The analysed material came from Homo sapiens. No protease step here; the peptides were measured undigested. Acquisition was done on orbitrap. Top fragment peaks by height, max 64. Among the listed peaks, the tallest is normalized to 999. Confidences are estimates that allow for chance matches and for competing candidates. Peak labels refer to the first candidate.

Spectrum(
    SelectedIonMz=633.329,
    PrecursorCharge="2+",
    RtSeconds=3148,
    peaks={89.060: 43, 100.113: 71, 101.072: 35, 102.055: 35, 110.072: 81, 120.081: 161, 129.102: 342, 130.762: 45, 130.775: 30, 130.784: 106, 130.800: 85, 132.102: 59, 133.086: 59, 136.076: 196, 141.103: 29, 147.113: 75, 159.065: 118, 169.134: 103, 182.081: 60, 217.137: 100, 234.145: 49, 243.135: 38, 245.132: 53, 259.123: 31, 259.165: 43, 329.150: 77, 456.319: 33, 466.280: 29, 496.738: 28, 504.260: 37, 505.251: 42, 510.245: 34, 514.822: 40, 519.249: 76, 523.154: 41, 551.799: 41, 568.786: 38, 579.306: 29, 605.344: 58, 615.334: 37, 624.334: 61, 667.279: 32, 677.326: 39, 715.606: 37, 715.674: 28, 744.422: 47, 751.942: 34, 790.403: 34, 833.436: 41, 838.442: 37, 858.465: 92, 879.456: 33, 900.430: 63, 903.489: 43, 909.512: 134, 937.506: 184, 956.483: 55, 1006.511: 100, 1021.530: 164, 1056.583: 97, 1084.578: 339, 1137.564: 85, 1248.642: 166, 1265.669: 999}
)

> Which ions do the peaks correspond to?
y1+ +Y = 182.081 | y2+ +F = 329.150 | y7+ = 1006.511 | y8+ +M = 1137.564 | b4+ = 579.306 | b6+ +KM = 838.442 | b7+ +V = 937.506 | b8+ +F = 1084.578 | a7+ = 909.512 | a8+ = 1056.583 | prec-H2O++ = 624.334 | imm(F) = 120.081 | imm(Y) = 136.076

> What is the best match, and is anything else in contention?
KMYRKMVFY 99%

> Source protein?
Legumain (LGMN, Q99538), residues 177 to 185.